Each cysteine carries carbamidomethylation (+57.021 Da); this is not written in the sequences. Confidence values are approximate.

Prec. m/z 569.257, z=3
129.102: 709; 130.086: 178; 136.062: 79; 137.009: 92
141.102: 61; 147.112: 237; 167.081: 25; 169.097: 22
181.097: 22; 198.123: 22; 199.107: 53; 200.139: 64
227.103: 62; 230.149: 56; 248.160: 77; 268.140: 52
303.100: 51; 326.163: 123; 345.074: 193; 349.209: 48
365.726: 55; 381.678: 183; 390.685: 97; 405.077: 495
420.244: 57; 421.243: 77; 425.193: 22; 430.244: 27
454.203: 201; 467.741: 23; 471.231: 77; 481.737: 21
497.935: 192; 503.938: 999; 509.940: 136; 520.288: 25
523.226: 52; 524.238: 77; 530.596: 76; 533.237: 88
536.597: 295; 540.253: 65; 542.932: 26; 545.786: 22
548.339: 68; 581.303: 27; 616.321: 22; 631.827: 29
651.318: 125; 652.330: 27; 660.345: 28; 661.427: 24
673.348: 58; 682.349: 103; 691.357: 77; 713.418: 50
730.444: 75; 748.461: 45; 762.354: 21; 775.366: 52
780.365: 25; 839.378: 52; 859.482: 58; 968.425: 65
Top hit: APAPNAEEFTTEDGEK (90%)
Bonds covered: 4 of 15 | Precursor neutral mass: 1704.749 Da | Stretches of unproven order: A1-P2, A3-E7, F9-E15
Ions assigned: 129.102 -> y(1)-H2O | 130.086 -> y(1)-NH3 | 141.102 -> a(2) | 147.112 -> y(1) | 169.097 -> b(2) | 651.318 -> b(7) | 762.354 -> b(8)-H2O | 780.365 -> b(8)

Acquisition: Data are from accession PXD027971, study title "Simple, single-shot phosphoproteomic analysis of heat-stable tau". The study's record names Macaca mulatta and Rattus norvegicus. Enzyme used for proteolysis: trypsin. Spectrometer: Q Exactive.